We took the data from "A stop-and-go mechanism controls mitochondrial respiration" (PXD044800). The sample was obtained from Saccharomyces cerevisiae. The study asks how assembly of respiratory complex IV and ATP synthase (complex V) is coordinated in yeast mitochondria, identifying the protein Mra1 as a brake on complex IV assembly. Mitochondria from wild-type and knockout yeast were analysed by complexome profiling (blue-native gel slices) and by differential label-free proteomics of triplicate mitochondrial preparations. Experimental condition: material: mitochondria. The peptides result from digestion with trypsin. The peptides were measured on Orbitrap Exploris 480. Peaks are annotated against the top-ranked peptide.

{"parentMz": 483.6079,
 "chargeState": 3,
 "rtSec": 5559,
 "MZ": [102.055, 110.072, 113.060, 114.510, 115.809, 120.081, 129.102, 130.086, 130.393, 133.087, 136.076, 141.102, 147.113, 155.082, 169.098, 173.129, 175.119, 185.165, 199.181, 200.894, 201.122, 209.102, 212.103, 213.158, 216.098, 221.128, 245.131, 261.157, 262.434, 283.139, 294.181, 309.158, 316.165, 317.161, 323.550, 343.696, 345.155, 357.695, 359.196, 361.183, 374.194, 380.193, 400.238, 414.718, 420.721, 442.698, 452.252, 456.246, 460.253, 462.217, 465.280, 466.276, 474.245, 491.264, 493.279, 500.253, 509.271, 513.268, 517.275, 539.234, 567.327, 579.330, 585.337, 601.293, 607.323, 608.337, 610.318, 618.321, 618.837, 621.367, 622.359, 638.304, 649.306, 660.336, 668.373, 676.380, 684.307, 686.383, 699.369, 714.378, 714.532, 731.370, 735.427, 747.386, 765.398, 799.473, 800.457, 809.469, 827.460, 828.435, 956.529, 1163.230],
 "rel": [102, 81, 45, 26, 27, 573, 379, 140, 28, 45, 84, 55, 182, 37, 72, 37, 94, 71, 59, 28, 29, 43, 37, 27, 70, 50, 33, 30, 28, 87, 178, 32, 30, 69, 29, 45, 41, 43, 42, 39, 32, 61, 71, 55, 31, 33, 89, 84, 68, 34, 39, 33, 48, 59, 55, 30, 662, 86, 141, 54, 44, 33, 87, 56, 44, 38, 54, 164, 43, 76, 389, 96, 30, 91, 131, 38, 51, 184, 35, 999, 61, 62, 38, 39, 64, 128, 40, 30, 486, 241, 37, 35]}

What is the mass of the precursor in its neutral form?
1447.802 Da, the result of (m/z minus 1.00728) times 3.

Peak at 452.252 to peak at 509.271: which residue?
The difference is 57.019, which corresponds to glycine (G), residue mass 57.021.

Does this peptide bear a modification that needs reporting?
No modifications to list.

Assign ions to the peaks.
147.11: y1 +K | 294.18: y2 +F | 452.25: y4 +GT | 509.27: y5 +G | 622.36: y6 +L | 735.43: y7 +L | 618.84: y11(2+) | 668.37: y12(2+) +V | 213.16: b2 +LV | 585.34: b5 +RES | 714.38: b6 +E | 357.70: b6(2+) | 827.46: b7 +L | 129.10: y1-18 | 130.09: y1-17 | 491.26: y5-18 | 610.32: y11-17(2+) | 567.33: b5-18 | 185.17: a2 | 686.38: a6 | 799.47: a7 | 216.10: GGT internal | 102.06: E immonium | 120.08: F immonium

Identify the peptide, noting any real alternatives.
* LVRESELLGGTFK, probability 0.99

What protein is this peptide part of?
Cytochrome b-c1 complex subunit 2, mitochondrial (QCR2, P07257), residues 67 to 79.